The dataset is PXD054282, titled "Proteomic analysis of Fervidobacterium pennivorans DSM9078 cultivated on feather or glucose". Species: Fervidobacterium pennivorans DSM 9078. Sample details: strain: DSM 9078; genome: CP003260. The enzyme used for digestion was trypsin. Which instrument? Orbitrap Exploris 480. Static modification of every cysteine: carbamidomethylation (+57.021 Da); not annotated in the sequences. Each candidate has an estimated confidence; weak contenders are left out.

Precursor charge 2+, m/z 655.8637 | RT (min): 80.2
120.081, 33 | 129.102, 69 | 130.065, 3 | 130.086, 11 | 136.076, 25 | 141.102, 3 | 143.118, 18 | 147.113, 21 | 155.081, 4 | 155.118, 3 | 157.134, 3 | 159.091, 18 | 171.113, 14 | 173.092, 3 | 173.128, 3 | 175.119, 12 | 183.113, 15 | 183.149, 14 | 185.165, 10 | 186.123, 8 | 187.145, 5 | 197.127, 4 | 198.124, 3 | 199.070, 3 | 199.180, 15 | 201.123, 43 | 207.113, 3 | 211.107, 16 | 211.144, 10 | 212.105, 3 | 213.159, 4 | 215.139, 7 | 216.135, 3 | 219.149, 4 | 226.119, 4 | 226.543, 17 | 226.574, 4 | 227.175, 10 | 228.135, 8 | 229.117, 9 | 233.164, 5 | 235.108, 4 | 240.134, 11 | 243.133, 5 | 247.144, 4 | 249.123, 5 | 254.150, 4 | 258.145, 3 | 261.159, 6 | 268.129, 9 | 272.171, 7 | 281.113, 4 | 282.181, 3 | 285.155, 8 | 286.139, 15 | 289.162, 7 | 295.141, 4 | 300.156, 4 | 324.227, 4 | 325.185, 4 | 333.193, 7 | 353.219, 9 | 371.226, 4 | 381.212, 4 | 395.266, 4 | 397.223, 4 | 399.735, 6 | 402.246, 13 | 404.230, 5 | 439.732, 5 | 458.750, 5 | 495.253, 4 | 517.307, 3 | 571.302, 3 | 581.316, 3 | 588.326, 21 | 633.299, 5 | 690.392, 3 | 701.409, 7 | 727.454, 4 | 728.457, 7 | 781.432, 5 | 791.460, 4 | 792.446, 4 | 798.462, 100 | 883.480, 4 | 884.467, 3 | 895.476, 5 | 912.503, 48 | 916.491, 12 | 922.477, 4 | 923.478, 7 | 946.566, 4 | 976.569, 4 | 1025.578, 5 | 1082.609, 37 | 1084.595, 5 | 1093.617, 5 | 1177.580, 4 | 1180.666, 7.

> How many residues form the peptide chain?
Its length is 11 residues.

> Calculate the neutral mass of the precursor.
1309.713 Da; that is (m/z − 1.00728) times 2.

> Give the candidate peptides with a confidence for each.
EVGLNPLWLNR (99%)

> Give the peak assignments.
int GL-CO at 143.12, W immonium at 159.09, int GL at 171.11, y1+ at 175.12, int PL-CO at 183.15, a2+ at 201.12, b2-H2O+ at 211.11, int PL at 211.14, int NP at 212.11, int LN at 228.14, b2+ at 229.12, a3+ at 258.15, b3-H2O+ at 268.13, int GLN at 285.16, b3+ at 286.14, y2+ at 289.16, int LNP at 325.19, b4-H2O+ at 381.21, int PLW at 397.22, y6++ at 399.74, y3+ at 402.25, b5-H2O+ at 495.25, y4-NH3+ at 571.30, y4+ at 588.33, y5+ at 701.41, y6-NH3+ at 781.43, y6+ at 798.46, y7-NH3+ at 895.48, y7+ at 912.50, y9+ at 1082.61
Probable second peptide in the scan: LAPLPESALMLR, 2+, precursor 655.88. Ions: b3+ at 282.18, b4+ at 395.27, y6+ at 690.39, y8+ at 916.49